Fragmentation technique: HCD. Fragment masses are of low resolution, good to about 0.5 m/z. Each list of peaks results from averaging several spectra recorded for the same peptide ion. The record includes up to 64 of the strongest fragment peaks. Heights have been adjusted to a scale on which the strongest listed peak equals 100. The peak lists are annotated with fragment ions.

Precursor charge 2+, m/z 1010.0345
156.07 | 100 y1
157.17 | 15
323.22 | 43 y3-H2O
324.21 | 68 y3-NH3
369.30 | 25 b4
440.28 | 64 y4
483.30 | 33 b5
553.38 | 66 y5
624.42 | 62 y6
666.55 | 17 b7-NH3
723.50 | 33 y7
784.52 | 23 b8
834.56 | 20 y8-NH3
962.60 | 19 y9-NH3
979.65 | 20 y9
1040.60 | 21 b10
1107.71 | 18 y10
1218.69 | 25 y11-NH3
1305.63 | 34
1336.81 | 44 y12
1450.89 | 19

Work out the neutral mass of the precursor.
From (m/z − 1.00728) × 2 we get 2018.054 Da.

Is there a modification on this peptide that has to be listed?
None to report.

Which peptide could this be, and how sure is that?
PGTLNSLTQQQQVALVQGH [99%]

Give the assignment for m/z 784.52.
It is b8 at m/z 784.52: the first 8 residues (PGTLNSLT), charge 1+.

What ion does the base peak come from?
Peak m/z 156.07 -> y1: the last residue (H), charge 1+.

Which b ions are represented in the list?
b4, b5, b8 and b10.